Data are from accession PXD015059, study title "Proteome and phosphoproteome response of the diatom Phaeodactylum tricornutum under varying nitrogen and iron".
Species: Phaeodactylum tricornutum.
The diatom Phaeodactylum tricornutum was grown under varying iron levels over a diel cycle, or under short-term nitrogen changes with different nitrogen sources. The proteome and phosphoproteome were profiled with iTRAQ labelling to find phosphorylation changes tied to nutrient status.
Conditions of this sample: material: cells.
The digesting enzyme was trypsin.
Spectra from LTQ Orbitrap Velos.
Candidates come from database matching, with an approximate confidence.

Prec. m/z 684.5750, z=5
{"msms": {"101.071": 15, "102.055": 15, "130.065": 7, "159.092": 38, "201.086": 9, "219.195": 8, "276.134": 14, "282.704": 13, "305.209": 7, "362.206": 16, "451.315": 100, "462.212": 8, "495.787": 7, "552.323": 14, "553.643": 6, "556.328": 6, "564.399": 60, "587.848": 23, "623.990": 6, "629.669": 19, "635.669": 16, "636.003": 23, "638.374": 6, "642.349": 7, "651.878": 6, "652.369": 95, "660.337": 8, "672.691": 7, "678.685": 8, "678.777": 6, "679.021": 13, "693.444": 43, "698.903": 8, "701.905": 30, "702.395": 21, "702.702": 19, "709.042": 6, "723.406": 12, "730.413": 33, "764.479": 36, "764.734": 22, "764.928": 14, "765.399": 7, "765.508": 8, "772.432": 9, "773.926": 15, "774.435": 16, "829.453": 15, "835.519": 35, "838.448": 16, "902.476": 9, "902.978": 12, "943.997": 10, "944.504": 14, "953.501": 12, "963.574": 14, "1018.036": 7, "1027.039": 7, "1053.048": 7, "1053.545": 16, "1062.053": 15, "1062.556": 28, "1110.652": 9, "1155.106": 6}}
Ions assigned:
ion	m/z
y1 +K[iTRAQ8plex]	451.315
y2 +L	564.399
y2++	282.704
y3 +E	693.444
y4 +A	764.479
y5 +A	835.519
y6 +Q	963.574
y7 +F	1110.652
b3 +[iTRAQ8plex]-RFD	723.406
b3++	362.206
b6++ +PLG	495.787
b7++ +L	552.323
b8++ +A	587.848
b9++ +Q[Deamidated]	652.369
b10++ +V	701.905
b11++ +G	730.413
b12++ +S	773.926
b13++ +E	838.448
b14++ +Q	902.476
b17++ +TFA	1062.053
b18++ +W	1155.106
b12-H2O++	764.928
b13-H2O++	829.453
b15-H2O++	943.997
b16-NH3++	1018.036
b17-H2O++	1053.048
b17-NH3++	1053.545
int AQ[Deamidated]	201.086
int FQ	276.134
int WFQ	462.212
Q immonium	101.071
E immonium	102.055
W immonium	159.092
tag ion	305.209
b14++ M+1	902.978
b15-H2O++ M+1	944.504
b17++ M+1	1062.556
ID: [iTRAQ8plex]-RFDPLGLAQ[Deamidated]VGSEQTFAWFQAAELK[iTRAQ8plex]
Confidence: confident
Close rivals: none in contention
Mods: an iTRAQ 8-plex tag on the N-terminus, deamidation on Q9 and an iTRAQ 8-plex tag on K25 | Chemical formula: C144[13C]14H240N38[15N]2O44 | Theoretical neutral mass: 3417.8183 Da | Precursor error: +6.0 ppm | Explained intensity: 74% | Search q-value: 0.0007 | Species: Phaeodactylum tricornutum